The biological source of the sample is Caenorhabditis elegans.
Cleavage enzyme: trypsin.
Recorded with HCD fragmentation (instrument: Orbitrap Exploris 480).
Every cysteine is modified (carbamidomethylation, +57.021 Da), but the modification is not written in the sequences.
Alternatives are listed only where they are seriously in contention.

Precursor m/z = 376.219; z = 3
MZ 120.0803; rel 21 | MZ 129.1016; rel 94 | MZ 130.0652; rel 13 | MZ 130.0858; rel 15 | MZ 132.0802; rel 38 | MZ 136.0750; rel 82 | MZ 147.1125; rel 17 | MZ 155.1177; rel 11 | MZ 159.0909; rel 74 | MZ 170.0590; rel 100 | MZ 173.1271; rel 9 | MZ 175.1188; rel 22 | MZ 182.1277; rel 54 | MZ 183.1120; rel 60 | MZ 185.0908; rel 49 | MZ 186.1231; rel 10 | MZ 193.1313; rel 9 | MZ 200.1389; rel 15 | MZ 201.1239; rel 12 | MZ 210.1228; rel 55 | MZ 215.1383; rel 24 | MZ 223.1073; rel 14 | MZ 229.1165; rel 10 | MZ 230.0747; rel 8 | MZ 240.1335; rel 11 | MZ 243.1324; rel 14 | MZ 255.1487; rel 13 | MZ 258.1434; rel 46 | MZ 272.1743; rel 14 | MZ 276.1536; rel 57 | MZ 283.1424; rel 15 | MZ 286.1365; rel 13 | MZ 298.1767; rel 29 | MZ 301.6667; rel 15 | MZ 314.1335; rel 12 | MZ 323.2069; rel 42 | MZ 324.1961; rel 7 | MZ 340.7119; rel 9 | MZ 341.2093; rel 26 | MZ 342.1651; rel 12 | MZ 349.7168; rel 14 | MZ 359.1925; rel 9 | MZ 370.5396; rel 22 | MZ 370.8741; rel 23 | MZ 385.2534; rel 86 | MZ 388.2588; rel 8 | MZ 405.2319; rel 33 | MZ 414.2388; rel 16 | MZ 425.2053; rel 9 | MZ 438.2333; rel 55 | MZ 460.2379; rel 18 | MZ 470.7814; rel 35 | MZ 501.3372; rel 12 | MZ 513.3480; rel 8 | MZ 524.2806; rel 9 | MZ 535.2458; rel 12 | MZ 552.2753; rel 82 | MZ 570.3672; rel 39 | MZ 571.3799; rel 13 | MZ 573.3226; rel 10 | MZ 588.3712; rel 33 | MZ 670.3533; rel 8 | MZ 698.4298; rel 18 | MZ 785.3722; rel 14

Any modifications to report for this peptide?
No, nothing to report.

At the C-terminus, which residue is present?
Residue: arginine (R).

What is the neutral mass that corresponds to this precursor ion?
Subtract 1.00728 from the m/z and multiply the result by 3: 1125.635 Da.

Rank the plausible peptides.
WLEQGKPLR
Conf.: near certain

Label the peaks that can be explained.
* 175.1188 = y1
* 385.2534 = y3
* 193.1313 = y3²⁺
* 513.3480 = y4
* 570.3672 = y5
* 698.4298 = y6
* 349.7168 = y6²⁺
* 414.2388 = y7²⁺
* 470.7814 = y8²⁺
* 341.2093 = y6-NH3²⁺
* 405.2319 = y7-H2O²⁺
* 272.1743 = a2
* 370.5396 = parent-NH3³⁺
* 159.0909 = imm. W
* 370.8741 = parent-NH3³⁺+i

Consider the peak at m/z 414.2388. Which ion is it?
m/z 414.2388: y7²⁺, the last 7 residues (EQGKPLR), charge 2+.

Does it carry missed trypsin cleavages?
None present.

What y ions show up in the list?
y1, y3, y4, y5, y6, y7 and y8.

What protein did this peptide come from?
WD_REPEATS_REGION domain-containing protein (sec-31, G5EFY6), residues 663 to 671.